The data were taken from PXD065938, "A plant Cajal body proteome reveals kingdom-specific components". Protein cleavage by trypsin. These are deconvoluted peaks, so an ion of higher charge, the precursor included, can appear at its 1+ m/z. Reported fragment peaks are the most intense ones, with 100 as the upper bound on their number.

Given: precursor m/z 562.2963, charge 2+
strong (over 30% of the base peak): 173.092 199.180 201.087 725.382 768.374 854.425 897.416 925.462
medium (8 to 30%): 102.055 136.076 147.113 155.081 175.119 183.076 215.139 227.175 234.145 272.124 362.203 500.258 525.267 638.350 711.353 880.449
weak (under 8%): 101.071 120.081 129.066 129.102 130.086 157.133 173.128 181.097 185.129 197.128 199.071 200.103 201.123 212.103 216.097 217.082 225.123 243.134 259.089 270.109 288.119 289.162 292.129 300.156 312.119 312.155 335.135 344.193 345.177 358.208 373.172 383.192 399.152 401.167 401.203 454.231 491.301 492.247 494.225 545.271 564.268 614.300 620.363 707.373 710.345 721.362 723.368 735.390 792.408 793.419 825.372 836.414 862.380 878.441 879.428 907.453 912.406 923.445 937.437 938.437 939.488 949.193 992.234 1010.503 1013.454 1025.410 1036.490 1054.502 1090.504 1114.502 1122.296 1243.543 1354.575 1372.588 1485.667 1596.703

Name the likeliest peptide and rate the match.
LIEGPNPNNR
How sure: 99%

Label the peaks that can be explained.
897.42 → y8
199.18 → a2
768.37 → y7
102.06 → imm. E
711.35 → y6
500.26 → y4
227.18 → b2
175.12 → y1
614.30 → y5
289.16 → y2
1010.50 → y9
300.16 → internal IEG

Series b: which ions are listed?
b2.

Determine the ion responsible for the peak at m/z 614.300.
The peak at m/z 614.300 is assigned to y5, which represents the last 5 residues (NPNNR), charge 1+.

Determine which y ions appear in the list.
y1, y2, y4, y5, y6, y7, y8 and y9.

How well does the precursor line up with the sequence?
From the calculated m/z, 562.2964, an error of -0.1 ppm follows.